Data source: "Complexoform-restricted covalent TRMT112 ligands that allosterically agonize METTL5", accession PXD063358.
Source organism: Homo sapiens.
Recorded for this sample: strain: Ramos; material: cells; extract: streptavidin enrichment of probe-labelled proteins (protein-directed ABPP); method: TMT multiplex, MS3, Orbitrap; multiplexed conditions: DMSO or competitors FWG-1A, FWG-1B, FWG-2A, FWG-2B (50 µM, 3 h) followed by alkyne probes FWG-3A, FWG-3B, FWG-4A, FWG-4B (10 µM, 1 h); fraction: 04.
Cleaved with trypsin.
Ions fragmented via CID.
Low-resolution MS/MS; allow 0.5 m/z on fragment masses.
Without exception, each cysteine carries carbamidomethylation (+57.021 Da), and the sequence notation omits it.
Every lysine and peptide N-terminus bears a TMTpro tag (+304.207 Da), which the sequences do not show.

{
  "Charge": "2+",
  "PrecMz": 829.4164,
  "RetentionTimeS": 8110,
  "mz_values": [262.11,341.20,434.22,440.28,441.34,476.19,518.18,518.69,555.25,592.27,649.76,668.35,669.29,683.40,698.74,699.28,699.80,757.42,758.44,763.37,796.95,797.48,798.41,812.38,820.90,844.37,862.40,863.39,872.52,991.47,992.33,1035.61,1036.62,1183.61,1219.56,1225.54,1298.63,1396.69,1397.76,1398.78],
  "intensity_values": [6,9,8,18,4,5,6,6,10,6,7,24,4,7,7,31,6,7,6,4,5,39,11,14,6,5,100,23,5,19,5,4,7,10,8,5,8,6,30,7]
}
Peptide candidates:
#1 EPIIDYFDVQD	90%
Modified residues: only the fixed ones
Formula: C70[13C]7H113N13[15N]2O25
Calculated mass: 1656.8208 Da
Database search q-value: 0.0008
Protein: Transcriptional repressor NF-X1 (NFX1, Q12986)
Location: 1110-1120
Ions assigned: 262.11 y2, 434.22 b1, 476.19 y4, 757.42 b4, 872.52 b5, 1035.61 b6, 1396.69 b9